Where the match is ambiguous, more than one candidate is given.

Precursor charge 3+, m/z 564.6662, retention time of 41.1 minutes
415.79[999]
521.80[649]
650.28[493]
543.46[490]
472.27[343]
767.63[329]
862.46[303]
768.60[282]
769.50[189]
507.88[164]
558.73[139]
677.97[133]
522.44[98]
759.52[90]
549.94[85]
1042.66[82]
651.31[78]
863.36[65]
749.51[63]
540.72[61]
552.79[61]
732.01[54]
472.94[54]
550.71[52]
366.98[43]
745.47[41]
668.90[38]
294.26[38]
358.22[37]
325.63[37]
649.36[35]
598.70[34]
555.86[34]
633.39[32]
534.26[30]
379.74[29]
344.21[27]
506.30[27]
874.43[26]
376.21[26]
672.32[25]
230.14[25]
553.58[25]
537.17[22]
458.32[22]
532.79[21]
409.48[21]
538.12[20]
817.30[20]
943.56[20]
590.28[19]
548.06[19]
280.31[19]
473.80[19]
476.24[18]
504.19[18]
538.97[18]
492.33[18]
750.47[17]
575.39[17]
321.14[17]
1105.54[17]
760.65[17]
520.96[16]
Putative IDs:
- [+229.1629]-K[+229.1629]QDLVPGTGYR (very high, 99%)
Molecular formula: C70[13C]8H128N18[15N]2O21 | Explained intensity: 58% | Cleavages seen: 8 of 10 | From protein: Host cell factor 2 (HCFC2, Q9Y5Z7) | Position in protein: 640-650 | Measured neutral mass: 1690.977 Da | Stretches of unproven order: P6-T8
Fragment assignments: b_3(2+) = 415.79 | b_5(2+) = 521.80 | y_6 = 650.28 | b_4(2+) = 472.27 | y_8 = 862.46 | precursor-H2O(3+) = 558.73 | b_9(2+) = 677.97 | b_10(2+) = 759.52 | b_5 = 1042.66 | y_6+i = 651.31 | y_8+i = 863.36 | y_7 = 749.51 | b_9-H2O(2+) = 668.90 | b_1(2+) = 294.26 | b_2(2+) = 358.22 | y_6(2+) = 325.63 | b_8(2+) = 649.36 | b_4 = 943.56 | y_7+i = 750.47 | y_10 = 1105.54

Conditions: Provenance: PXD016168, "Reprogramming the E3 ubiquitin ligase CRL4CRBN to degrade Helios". Derived from Homo sapiens. Recorded for this sample: run type: fraction series; strain: Jurkat; material: cells; health: T-cell acute lymphoblastic leukemia cell line; time: 4 hours; tmt channels: vehicle (DMSO) x3, ALV1 1 µM, ALV2 1 µM; fraction: 6. Enzyme: trypsin. The spectra come from Orbitrap Fusion Lumos, and fragmentation was by CID. Fragment tolerance: 0.5 m/z.